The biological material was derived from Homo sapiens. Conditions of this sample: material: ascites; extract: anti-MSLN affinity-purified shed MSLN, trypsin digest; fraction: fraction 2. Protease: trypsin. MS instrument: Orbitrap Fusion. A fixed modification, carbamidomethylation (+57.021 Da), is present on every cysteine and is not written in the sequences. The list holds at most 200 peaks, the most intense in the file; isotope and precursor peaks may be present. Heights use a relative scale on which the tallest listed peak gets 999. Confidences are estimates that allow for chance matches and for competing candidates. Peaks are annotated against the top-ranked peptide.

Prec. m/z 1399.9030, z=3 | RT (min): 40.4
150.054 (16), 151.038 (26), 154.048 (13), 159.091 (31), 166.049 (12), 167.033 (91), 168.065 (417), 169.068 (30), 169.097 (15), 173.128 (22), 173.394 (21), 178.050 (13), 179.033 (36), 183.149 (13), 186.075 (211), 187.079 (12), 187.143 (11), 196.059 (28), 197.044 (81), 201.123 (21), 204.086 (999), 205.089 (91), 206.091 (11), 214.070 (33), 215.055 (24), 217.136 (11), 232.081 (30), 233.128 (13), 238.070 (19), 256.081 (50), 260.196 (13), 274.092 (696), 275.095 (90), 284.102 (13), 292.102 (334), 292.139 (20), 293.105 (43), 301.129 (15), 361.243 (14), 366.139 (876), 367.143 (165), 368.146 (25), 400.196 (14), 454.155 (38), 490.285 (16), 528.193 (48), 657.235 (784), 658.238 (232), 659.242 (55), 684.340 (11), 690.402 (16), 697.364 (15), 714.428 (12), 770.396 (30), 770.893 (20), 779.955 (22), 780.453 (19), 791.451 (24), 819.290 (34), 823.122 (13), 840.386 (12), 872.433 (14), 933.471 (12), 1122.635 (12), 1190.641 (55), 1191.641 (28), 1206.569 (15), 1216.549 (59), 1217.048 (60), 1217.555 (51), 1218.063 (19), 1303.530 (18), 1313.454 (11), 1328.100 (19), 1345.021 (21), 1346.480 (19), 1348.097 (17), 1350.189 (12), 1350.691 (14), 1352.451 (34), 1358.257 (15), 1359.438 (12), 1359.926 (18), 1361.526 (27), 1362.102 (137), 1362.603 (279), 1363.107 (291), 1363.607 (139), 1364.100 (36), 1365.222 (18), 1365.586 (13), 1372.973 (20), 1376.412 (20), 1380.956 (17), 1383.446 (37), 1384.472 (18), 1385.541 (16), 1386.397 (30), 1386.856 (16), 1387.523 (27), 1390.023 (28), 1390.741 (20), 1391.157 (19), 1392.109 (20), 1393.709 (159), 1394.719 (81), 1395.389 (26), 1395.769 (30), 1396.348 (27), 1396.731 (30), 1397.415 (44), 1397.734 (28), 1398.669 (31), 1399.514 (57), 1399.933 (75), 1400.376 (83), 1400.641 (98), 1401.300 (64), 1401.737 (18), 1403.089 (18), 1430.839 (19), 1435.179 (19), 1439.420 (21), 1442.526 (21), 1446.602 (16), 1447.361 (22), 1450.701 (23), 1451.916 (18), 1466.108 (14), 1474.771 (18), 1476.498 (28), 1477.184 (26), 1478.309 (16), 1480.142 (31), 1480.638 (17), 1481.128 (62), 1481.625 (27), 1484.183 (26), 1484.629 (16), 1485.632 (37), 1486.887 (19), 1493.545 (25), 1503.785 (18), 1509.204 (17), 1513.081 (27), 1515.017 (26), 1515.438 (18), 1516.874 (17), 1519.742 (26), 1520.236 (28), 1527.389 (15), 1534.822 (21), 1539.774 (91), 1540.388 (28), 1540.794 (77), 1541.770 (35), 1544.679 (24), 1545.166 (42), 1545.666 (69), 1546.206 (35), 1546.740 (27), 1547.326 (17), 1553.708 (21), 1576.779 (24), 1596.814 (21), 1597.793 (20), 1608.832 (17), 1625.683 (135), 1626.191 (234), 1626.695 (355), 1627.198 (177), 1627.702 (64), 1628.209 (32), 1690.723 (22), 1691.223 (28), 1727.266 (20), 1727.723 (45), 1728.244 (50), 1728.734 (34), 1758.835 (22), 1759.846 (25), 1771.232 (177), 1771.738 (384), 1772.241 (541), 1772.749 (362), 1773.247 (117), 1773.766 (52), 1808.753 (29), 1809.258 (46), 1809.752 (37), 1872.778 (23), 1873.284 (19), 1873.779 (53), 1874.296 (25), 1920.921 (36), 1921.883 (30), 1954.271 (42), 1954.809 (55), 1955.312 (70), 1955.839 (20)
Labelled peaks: -
Possible peptides: not identified